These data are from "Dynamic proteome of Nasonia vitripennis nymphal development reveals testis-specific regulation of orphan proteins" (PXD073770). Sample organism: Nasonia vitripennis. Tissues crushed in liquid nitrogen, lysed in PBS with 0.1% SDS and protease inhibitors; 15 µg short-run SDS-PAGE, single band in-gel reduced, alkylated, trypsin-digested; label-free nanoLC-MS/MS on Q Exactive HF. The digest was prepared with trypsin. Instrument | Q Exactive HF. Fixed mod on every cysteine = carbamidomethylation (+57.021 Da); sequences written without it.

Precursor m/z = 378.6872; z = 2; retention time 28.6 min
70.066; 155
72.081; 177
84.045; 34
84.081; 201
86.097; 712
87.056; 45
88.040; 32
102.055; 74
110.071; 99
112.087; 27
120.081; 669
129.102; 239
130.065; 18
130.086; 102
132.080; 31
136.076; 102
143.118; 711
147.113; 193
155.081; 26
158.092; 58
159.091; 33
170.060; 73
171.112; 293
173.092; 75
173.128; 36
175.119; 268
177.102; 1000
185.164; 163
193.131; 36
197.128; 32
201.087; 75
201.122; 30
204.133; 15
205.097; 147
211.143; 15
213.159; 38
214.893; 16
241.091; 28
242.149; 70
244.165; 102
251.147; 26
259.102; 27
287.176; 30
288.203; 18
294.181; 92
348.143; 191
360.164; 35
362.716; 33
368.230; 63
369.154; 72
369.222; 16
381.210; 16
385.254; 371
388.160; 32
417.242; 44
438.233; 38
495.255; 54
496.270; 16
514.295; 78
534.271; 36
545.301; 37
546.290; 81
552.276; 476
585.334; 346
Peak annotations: imm. K-NH3 = 84.081; imm. F = 120.081; y1-H2O+ = 129.102; y1-NH3+ = 130.086; y1+ = 147.113; a2+ = 177.102; b2+ = 205.097; internal-GGGS = 259.102; y2+ = 294.181; y3+ = 381.210; y4+ = 438.233; y5+ = 495.255; y6-H2O+ = 534.271; y6+ = 552.276
Top hit: GFGGGSFK
Estimated confidence: 99%
Modified residues: none; Molecular formula: C35H49N9O10; Calculated mass: 755.3602 Da; Intensity explained: 39%; Bonds covered: 6 of 7; Protein: RNA helicase (A0A7M7QA35); Organism: Nasonia vitripennis; Measured neutral mass: 755.360 Da; Residues the ladder does not order: G1-F2